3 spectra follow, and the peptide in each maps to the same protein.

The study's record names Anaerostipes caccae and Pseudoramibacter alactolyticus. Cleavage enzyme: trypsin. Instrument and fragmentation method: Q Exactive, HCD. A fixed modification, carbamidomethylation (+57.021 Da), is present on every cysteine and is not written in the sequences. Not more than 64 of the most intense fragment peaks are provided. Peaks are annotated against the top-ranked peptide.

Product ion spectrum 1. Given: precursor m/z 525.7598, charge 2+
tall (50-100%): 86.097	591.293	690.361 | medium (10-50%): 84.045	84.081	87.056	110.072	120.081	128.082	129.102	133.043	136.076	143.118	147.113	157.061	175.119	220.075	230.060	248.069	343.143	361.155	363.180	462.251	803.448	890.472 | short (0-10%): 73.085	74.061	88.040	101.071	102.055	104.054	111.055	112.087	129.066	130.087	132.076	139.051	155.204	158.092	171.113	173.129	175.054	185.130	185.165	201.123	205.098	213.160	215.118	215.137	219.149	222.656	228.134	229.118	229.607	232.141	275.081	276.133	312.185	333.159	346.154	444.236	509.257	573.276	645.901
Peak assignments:
- y_1, 175.119
- y_2, 232.141
- y_3, 363.180
- y_4, 462.251
- y_5, 591.293
- y_6, 690.361
- y_7, 803.448
- y_8, 890.472
- b_2, 248.069
- b_3, 361.155
- y_1-NH3, 158.092
- y_3-NH3, 346.154
- y_4-H2O, 444.236
- y_5-H2O, 573.276
- b_2-H2O, 230.060
- b_3-H2O, 343.143
- a_1, 133.043
- a_2, 220.075
- a_3, 333.159
- int. SI-CO, 173.129
- int. IV-CO, 185.165
- int. SI, 201.123
- int. IV, 213.160
- int. VE, 229.118
- imm E-H2O, 84.045
- imm L/I, 86.097
- imm E, 102.055
- imm M, 104.054
- imm R-NH3, 112.087
Best match: CSIVEVMGR (very strong, 99%)

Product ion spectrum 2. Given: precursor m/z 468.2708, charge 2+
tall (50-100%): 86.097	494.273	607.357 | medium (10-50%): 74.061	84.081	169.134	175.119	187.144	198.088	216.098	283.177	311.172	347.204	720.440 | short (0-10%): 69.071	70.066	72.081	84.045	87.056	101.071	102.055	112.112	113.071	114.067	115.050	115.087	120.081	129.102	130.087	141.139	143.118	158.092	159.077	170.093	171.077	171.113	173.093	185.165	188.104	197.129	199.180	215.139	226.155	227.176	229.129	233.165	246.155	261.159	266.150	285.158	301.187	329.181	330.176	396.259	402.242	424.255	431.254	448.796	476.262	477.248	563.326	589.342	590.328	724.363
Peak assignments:
- y_1, 175.119
- y_2, 246.155
- y_3, 347.204
- y_4, 494.273
- y_5, 607.357
- y_6, 720.440
- b_2, 115.050
- b_3, 216.098
- b_4, 329.181
- y_1-NH3, 158.092
- y_2-NH3, 229.129
- y_3-NH3, 330.176
- y_4-H2O, 476.262
- y_4-NH3, 477.248
- y_5-NH3, 590.328
- y_7-H2O++, 402.242
- b_3-H2O, 198.088
- b_4-H2O, 311.172
- b_5-H2O, 424.255
- a_2, 87.056
- a_3, 188.104
- a_4, 301.187
- int. GT, 159.077
- int. TA, 173.093
- int. TI-CO, 187.144
- int. TI-H2O, 197.129
- int. IL-CO, 199.180
- int. TI, 215.139
- int. IL, 227.176
- int. LF-CO, 233.165
- int. LF, 261.159
- imm T, 74.061
- imm L/I, 86.097
- imm F, 120.081
Best match: GGTILFTAR (very strong, 99%)

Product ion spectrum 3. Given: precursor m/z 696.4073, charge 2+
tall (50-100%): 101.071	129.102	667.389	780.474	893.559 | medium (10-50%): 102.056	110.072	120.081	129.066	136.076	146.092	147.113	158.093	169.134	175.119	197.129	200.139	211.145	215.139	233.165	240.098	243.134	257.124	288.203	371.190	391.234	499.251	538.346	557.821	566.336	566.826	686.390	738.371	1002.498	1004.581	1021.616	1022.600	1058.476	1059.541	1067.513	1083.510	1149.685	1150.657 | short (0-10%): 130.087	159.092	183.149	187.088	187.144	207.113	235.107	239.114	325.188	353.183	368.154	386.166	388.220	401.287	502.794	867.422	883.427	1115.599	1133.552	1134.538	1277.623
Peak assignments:
- y_1, 175.119
- y_2, 288.203
- y_3, 401.287
- y_4, 538.346
- y_5, 667.389
- y_6, 780.474
- y_7, 893.559
- y_8, 1021.616
- y_9, 1149.685
- b_2, 243.134
- b_3, 371.190
- b_4, 499.251
- y_1-NH3, 158.093
- y_8-NH3, 1004.581
- y_8-NH3++, 502.794
- y_9-H2O++, 566.336
- y_9-NH3++, 566.826
- b_3-H2O, 353.183
- a_2, 215.139
- int. QQ, 257.124
- int. EQQ-H2O, 368.154
- int. EQQ, 386.166
- imm Q, 101.071
- imm E, 102.056
- imm H, 110.072
Best match: LEQQIIEHLLR (very strong, 99%)

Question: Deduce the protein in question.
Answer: ATP-dependent 6-phosphofructokinase (pfkA, B0MAK6, Anaerostipes caccae).

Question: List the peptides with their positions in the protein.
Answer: GGTILFTAR (69-77), CSIVEVMGR (168-176), LEQQIIEHLLR (207-217).

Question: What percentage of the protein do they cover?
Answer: 9% coverage, from 29 of 329 residues.